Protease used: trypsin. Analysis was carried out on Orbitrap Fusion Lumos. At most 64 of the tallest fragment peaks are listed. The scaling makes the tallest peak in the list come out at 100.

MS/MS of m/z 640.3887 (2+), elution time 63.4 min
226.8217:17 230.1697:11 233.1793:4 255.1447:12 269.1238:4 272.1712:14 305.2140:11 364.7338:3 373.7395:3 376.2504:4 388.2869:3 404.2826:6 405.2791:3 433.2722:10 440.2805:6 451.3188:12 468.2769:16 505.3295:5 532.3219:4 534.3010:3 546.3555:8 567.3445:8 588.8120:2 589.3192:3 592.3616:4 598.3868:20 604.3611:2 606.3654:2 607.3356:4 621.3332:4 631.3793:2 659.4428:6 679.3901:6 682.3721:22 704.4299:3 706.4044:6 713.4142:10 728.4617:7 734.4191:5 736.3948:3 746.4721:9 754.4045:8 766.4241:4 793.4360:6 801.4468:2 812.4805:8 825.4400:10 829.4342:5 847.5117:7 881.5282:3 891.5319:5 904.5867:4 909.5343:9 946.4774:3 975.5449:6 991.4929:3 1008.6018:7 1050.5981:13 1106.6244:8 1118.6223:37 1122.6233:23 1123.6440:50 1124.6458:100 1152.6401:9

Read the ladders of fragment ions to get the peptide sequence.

The precursor at m/z 640.3887 with charge 2+ has a neutral mass of 1278.763 Da.

Starting from water plus a proton (19.018), the y series reads from the C-terminus:
y2 272.1712: +253.1534 = a gap (could be P + R, in either order)
y4 534.3010: +262.1298 = a gap (could be V + Y, in either order)
y5 621.3332: +87.0322 = S
y6 734.4191: +113.0859 = L/I
From: last y ion; to: whole peptide (MH+); difference: 545.35 = a gap (could be L/I + Q, after taking off the terminal +304.21, in either order)

b ladder from the N-terminus, baseline proton = 1.007:
b1 433.2722: +432.2649 = Q with the terminal +304.21
b2 546.3555: +113.0833 = L/I
b3 659.4428: +113.0873 = L/I
b4 746.4721: +87.0293 = S
b5 909.5343: +163.0622 = Y
b6 1008.6018: +99.0675 = V
Delta (MH+ - H2O - last b): 253.16 = a gap (could be P + R, in either order)

These steps get as far as [TMTpro]-QLLSYV[253.1534], leaving the gaps open. Read L as L or I.

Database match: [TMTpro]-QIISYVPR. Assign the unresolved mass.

253.1534: PR, 253.154 by calculation
Total: 1278.762 Da calculated, 1278.763 Da from the precursor.

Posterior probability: 99%
Fragment assignments: y2 = 272.17; y2-NH3 = 255.14; whole tag = 305.21; b1 = 433.27; b5 = 909.53; b4 = 746.47; b2 = 546.36; b4-H2O = 728.46; b6 = 1008.60; b3 = 659.44; y6 = 734.42; b5-H2O = 891.53; y5 = 621.33; a1 = 405.28; y4 = 534.30; p-H2O++ = 631.38